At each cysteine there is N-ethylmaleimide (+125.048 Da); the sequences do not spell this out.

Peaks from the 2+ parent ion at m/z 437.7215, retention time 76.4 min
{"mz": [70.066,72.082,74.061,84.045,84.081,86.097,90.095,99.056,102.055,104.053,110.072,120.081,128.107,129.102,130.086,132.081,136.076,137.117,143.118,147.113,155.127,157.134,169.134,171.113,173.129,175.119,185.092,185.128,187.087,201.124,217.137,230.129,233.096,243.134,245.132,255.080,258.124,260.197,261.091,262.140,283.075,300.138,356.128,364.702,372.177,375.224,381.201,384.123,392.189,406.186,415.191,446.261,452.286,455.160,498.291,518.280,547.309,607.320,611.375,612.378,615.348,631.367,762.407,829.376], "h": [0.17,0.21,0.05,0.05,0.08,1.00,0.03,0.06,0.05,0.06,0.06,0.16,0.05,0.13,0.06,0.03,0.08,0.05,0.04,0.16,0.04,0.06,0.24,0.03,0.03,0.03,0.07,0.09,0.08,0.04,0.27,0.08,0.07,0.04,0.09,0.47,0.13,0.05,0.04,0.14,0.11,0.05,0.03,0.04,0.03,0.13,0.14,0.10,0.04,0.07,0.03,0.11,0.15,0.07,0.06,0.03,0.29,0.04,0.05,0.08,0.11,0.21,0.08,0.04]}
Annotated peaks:
  72.082 immonium V
  74.061 immonium T
  84.081 immonium K-NH3
  86.097 immonium L/I
  129.102 y1-H2O
  130.086 y1-NH3
  147.113 y1
  262.140 y2
  300.138 a2
  375.224 y3
  446.261 y4
  547.309 y5
Possible identities:
* CVTALDK (99%)
Mods: only the fixed ones
Chemical formula: C37H63N9O13S
Monoisotopic mass: 873.4266 Da
Explained intensity: 36%
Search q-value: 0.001
Observed mass: 873.428 Da
Residues whose order the peaks leave open: C1-V2

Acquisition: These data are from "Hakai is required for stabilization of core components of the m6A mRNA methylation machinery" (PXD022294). Taxonomy: Drosophila melanogaster. Experimental condition: strain: S2R+; material: cells; silac mix: Hakai knockdown (heavy) vs lacZ control knockdown (light), forward. Digestion protease: trypsin. Peptides were fragmented with HCD and the spectra were recorded on Q Exactive Plus.